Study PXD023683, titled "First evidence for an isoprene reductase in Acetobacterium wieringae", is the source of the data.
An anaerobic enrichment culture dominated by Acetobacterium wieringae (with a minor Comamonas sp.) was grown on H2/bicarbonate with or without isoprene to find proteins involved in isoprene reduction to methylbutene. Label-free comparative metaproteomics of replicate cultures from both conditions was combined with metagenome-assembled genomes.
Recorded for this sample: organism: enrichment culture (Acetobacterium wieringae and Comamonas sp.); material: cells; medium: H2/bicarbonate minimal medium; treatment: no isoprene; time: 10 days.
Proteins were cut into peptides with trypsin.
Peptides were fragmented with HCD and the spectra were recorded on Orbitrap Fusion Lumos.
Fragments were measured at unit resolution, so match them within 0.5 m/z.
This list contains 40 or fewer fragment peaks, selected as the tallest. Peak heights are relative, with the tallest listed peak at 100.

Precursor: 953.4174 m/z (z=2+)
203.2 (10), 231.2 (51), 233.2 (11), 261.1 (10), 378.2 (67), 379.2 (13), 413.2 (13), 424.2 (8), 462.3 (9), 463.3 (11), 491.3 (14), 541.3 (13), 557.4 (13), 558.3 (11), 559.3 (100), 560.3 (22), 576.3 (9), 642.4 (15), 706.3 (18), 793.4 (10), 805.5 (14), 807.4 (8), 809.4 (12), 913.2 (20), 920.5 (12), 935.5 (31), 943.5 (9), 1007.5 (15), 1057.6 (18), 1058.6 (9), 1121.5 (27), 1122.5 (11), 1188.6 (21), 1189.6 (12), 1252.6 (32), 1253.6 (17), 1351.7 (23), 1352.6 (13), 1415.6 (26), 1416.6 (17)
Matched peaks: 462.3 y4, 559.3 y5 +P, 706.3 y6 +M(ox), 805.5 y7 +V, 920.5 y8 +D, 1007.5 y9 +S, 1121.5 y10 +N, 1252.6 y11 +M, 1415.6 y12 +Y, 231.2 b2 +TE, 378.2 b3 +F, 491.3 b4 +L, 541.3 y5-H2O, 203.2 a2, 463.3 a4, 379.2 b3 M+1, 560.3 y5 M+1, 1122.5 y10 M+1, 1253.6 y11 M+1, 1416.6 y12 M+1
Peptide call: TEFLYMNSDVM(ox)PGEEK, 99%
Modified residues: oxidation on M11
Chemical formula: C82H124N18O30S2
Monoisotopic mass: 1904.8172 Da
Precursor error: +1.6 ppm
Matched intensity: 64%
Backbone bonds with an ion: 11 of 15
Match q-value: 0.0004
Order not fixed by the main ion series: T1-E2, G13-K16